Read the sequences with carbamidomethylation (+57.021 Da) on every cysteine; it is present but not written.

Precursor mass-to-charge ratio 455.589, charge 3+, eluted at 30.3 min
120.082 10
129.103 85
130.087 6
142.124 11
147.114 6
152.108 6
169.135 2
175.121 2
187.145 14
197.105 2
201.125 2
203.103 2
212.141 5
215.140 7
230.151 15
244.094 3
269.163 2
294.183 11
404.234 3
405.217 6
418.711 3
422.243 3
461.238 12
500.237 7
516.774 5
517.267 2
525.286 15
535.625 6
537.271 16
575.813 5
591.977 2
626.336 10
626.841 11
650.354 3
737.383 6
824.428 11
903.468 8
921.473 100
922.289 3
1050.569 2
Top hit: LTTKPSSLDQFK - high, 99%
Cleavages seen: 11 of 11
Protein match: Engulfment and cell motility protein 1 (ELMO1, Q92556)
Species: Homo sapiens
Precursor neutral mass: 1363.745 Da
Residues whose order the peaks leave open: none
Fragment ions:
- 921.473: y8
- 129.103: y1-H2O
- 537.271: y4
- 230.151: internal TK
- 525.286: y9 2+
- 187.145: a2
- 461.238: y8 2+
- 626.841: y11 2+ M+1
- 294.183: y2
- 824.428: y7
- 626.336: y11 2+
- 120.082: imm F
- 903.468: y8-H2O
- 215.140: b2
- 500.237: internal PSSLD
- 737.383: y6
- 405.217: y3-NH3
- 130.087: y1-NH3
- 147.114: y1
- 516.774: y9-NH3 2+
- 212.141: internal TK-H2O
- 575.813: y10 2+
- 650.354: y5
- 422.243: y3
- 244.094: internal DQ
- 404.234: y3-H2O
- 201.125: internal SL
- 203.103: internal TT

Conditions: The biological source of the sample is Homo sapiens. Ion dissociation was performed by HCD.